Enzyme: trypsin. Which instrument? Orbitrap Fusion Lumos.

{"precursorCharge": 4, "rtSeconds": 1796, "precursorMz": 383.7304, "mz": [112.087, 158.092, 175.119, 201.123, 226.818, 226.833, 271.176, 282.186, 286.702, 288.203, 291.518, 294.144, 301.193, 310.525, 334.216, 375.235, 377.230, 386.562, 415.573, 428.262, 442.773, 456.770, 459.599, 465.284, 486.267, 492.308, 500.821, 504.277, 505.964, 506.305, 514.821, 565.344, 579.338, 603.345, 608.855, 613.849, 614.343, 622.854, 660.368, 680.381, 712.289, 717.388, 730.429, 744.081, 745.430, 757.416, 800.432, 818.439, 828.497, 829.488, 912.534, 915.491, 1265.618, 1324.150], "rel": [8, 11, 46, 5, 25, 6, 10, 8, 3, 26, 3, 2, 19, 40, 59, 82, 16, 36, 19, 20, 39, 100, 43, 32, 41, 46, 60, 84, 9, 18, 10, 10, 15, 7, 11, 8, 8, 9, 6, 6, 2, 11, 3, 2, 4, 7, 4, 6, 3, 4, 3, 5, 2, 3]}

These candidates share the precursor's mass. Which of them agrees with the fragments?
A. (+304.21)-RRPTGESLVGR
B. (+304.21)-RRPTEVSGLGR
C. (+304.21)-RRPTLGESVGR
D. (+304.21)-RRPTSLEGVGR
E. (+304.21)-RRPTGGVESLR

E, which is (+304.21)-RRPTGGVESLR. Match counts for b and y ions: 6 for A, 4 for B, 4 for C, 4 for D and 17 for E.

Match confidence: 99%
Peak identities:
| m/z | ion |
|---|---|
| 112.087 | imm. R-NH3 |
| 158.092 | y1-NH3 |
| 175.119 | y1 |
| 201.123 | internal-SL |
| 271.176 | y2-NH3 |
| 288.203 | y2 |
| 291.518 | b5^3+ |
| 310.525 | b6^3+ |
| 375.235 | y3 |
| 386.562 | b8^3+ |
| 415.573 | b9^3+ |
| 428.262 | b5-NH3^2+ |
| 456.770 | b6-NH3^2+ |
| 465.284 | b6^2+ |
| 486.267 | y4-H2O |
| 504.277 | y4 |
| 506.305 | b7-NH3^2+ |
| 514.821 | b7^2+ |
| 579.338 | b8^2+ |
| 603.345 | y5 |
| 613.849 | b9-H2O^2+ |
| 614.343 | b9-NH3^2+ |
| 622.854 | b9^2+ |
| 660.368 | y6 |
| 717.388 | y7 |
| 800.432 | y8-H2O |
| 818.439 | y8 |
| 912.534 | b6-NH3 |
| 915.491 | y9 |